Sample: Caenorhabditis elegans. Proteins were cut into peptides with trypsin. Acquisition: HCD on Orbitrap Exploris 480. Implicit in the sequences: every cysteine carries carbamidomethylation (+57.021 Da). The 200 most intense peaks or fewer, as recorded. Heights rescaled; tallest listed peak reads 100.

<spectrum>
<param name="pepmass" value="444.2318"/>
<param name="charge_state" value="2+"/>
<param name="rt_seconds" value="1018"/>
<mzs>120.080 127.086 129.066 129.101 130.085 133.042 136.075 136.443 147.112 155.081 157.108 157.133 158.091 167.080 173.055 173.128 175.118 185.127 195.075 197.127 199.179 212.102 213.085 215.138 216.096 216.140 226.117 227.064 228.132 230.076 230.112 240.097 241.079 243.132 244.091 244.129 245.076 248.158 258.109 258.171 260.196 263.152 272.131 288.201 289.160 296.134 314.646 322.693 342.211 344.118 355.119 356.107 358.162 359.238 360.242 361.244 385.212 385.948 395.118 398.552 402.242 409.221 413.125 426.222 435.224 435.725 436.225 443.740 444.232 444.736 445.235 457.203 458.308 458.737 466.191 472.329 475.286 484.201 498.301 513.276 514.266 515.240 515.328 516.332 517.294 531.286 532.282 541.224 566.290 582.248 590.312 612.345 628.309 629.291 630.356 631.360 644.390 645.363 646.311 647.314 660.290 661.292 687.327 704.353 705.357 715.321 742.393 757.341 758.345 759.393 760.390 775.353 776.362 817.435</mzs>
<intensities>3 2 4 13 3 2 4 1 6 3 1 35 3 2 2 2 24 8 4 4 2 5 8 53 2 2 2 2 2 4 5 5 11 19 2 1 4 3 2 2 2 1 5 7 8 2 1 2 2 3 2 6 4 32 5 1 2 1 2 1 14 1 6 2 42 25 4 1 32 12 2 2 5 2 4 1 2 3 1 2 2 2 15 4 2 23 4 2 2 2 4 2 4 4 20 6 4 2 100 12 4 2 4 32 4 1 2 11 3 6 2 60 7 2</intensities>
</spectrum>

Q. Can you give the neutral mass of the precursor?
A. Mass (neutral) 886.449 Da, computed as (m/z − 1.00728) × 2.

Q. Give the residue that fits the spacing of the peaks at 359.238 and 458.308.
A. That is a gap of 99.070, so it matches valine (V) (residue mass 99.068).

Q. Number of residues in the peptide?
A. The peptide is 8 residues long.

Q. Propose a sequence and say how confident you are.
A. QEDGVALR (confidence 0.99)

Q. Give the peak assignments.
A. {"157.11": "y1-H2O", "158.09": "y1-NH3", "175.12": "y1", "228.13": "int(GVA)", "230.11": "a2", "240.10": "b2-H2O", "241.08": "b2-NH3", "258.11": "b2", "258.17": "y5^2+", "288.20": "y2", "342.21": "y3-NH3", "355.12": "b3-H2O", "356.11": "b3-NH3", "359.24": "y3", "360.24": "y3 13C", "361.24": "y3 13C2", "413.13": "b4-NH3", "435.22": "parent-H2O^2+", "435.73": "parent-H2O^2+ 13C", "436.23": "parent-H2O^2+ 13C2", "444.23": "parent^2+", "444.74": "parent^2+ 13C", "445.24": "parent^2+ 13C2", "458.31": "y4", "498.30": "y5-NH3", "515.33": "y5", "516.33": "y5 13C", "582.25": "b6-H2O", "612.35": "y6-H2O", "630.36": "y6", "631.36": "y6 13C", "759.39": "y7", "760.39": "y7 13C"}

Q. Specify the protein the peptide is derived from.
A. Elongator complex protein 5 (CELE_W09B6.4, A0A486WV58), residues 282 to 289.

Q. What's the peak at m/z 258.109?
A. That peak, m/z 258.109, is b2: the first 2 residues (QE), charge 1+.

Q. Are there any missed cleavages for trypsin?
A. The peptide contains none.